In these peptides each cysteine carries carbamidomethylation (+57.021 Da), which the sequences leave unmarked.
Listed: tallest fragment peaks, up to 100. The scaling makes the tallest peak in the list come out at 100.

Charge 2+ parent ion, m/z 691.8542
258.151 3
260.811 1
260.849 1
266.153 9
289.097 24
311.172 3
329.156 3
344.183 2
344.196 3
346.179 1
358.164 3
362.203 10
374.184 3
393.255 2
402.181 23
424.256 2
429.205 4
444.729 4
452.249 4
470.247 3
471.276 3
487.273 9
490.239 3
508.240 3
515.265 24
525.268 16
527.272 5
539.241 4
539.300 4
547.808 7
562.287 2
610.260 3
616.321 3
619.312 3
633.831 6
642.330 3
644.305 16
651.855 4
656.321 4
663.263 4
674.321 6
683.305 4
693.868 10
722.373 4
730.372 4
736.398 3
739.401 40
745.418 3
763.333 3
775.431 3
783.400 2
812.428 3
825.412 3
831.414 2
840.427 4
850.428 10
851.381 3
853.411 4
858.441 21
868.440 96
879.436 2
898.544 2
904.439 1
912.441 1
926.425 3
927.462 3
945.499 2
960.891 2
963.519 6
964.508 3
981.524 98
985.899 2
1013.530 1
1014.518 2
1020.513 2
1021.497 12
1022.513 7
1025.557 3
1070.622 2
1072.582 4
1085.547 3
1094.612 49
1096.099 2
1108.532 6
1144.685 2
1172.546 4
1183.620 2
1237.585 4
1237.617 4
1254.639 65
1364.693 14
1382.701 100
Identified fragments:
  1382.701 precursor+
  981.524 y7+
  868.440 y6+
  1254.639 y9+
  1094.612 y8+
  739.401 y5+
  515.265 b5+
  289.097 b3+
  402.181 b4+
  858.441 b7+
  644.305 b6+
  525.268 y4+
  1021.497 b8+
  362.203 y3+
  850.428 y6-H2O+
  487.273 a5+
  547.808 y8++
  1108.532 b9+
  963.519 y7-H2O+
  722.373 y5-NH3+
  840.427 b7-H2O+
  1237.617 y9-NH3+
  539.300 y8-NH3++
  508.240 y4-NH3+
  619.312 y9-NH3++
  374.184 a4+
  344.196 y3-H2O+
  344.183 int EK[+86.0368]
Ranking:
  GACLLEK[+86.0368]YSQK (90%)
PTMs: hydroxyisobutyrylation on K7; Calculated monoisotopic mass: 1381.6912 Da; Error: +1.9 ppm; Explained intensity: 76%; Backbone bonds with an ion: 8 of 10; Measured neutral mass: 1381.694 Da; Specificity: one end was not made by the enzyme; Residues the ladder does not order: G1-A2, Q10-K11

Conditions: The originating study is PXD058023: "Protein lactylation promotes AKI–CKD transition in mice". The sample material stems from Mus musculus. Sample conditions: material: kidney. Proteins were digested with trypsin. Instrument of acquisition: timsTOF Pro. Peaks come from MaxQuant's processed lists, in which most multiply charged fragments are given as 1+.